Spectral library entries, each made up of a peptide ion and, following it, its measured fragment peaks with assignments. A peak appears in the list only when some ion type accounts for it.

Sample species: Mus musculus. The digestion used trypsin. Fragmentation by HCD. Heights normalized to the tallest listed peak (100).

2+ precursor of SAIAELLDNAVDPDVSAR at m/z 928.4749
131.082;2 a2,
175.119;7 y1,
185.128;2 AI internal,
201.087;3 AE internal,
201.123;3 LD-CO internal,
229.118;1 LD internal,
246.157;1 y2,
254.150;2 b3-H2O,
272.160;15 b3,
314.170;13 IAE internal,
325.187;5 b4-H2O,
333.188;13 y3,
343.197;9 b4,
383.193;2 AVDP internal,
427.254;3 IAEL internal,
432.256;16 y4,
444.244;3 a5,
454.230;13 b5-H2O,
472.240;19 b5,
557.331;2 a6,
567.313;8 b6-H2O,
585.325;19 b6,
644.337;100 y6,
680.396;3 b7-H2O,
698.406;7 b7,
759.363;28 y7,
813.438;2 b8,
858.431;23 y8,
998.517;12 b10,
1043.514;25 y10,
1141.507;3 y11-NH3,
1158.538;50 y11,
1254.596;5 y12-NH3,
1271.622;40 y12,
1384.711;22 y13,
1513.745;11 y14,
1584.779;8 y15
Assignment confidence: 0.99

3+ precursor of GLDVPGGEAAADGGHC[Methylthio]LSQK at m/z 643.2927
143.118;37 a2,
147.113;7 y1,
171.113;32 b2,
173.092;9 y3-NH3++,
212.103;11 PGG internal,
258.145;2 a3,
275.171;2 y2,
286.139;100 b3,
315.129;4 GGEA internal,
341.145;20 PGGE internal,
357.213;21 a4,
362.205;7 y3,
385.208;8 b4,
412.182;12 PGGEA internal,
483.221;10 PGGEAA internal,
602.265;3 y12++,
624.283;5 y5,
695.298;6 y14++,
723.809;12 y15++,
761.343;2 y6,
763.328;11 y16-H2O++,
772.334;95 y16++,
818.360;4 y7,
821.867;4 y17++,
875.386;24 y8,
990.412;18 y9,
1061.449;26 y10,
1132.487;22 y11,
1203.524;13 y12,
1446.612;5 y15
Assignment confidence: 0.99

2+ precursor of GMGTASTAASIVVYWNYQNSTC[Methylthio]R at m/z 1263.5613
175.119;7 y1,
329.129;6 b4-H2O,
347.140;5 b4,
400.165;7 b5-H2O,
487.199;5 b6-H2O,
512.198;16 y4,
626.240;6 y5,
659.281;7 b8-H2O,
748.320;5 b9,
754.297;8 y6,
835.352;4 b10,
917.362;19 y7,
1031.404;35 y8,
1217.483;61 y9,
1380.544;100 y10,
1479.609;65 y11,
1578.678;79 y12,
1691.775;26 y13,
1778.790;50 y14,
1779.802;65 y14 M+1,
1849.844;37 y15,
1920.871;35 y16
Assignment confidence: 0.99

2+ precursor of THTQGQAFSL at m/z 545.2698
84.045;14 imm(Q-NH3),
86.097;74 imm(L/I),
101.071;21 imm(Q),
110.072;15 imm(H),
120.081;100 imm(F),
132.102;52 y1,
201.124;27 y2-H2O,
219.134;77 y2,
239.114;33 b2,
327.154;9 b6++,
340.163;11 b3,
354.159;3 b7-NH3++,
362.672;5 b7++,
450.209;5 b4-H2O,
468.220;8 b4,
536.260;3 parent-H2O++,
635.291;6 b6-H2O,
653.302;27 b6,
696.343;6 a7,
706.327;13 b7-H2O,
724.337;52 b7,
843.410;3 a8,
851.427;3 y8,
853.394;3 b8-H2O,
854.386;3 b8-NH3,
871.407;16 b8
Assignment confidence: 0.99

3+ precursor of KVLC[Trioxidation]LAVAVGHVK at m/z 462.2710
143.118;14 AV-CO internal,
147.113;8 y1,
157.134;6 LA-CO internal,
171.113;11 AV internal,
185.129;3 LA internal,
195.088;8 GH internal,
228.171;5 b2,
246.181;6 y2,
265.085;2 LC[Trioxidation] internal,
270.168;7 y5++,
294.156;16 VGH internal,
305.687;13 y6++,
313.259;3 a3,
323.244;3 b3-H2O,
336.123;7 C[Trioxidation]LA internal,
341.255;11 b3,
355.221;9 y7++,
365.193;11 AVGH internal,
365.233;2 y3-H2O,
378.170;4 LC[Trioxidation]L internal,
383.240;7 y3,
390.740;7 y8++,
393.224;6 VGHV internal,
435.191;4 C[Trioxidation]LAV internal,
440.262;50 y4,
447.281;2 y9++,
449.206;4 LC[Trioxidation]LA internal,
475.223;3 b4-NH3,
477.236;2 VLC[Trioxidation]L internal,
492.249;24 b4,
539.330;48 y5,
577.338;13 a5,
588.305;3 b5-NH3,
605.333;34 b5,
610.367;100 y6,
648.375;6 a6,
676.370;28 b6,
709.435;29 y7,
775.438;7 b7,
780.472;6 y8,
846.476;2 b8
Assignment confidence: 0.90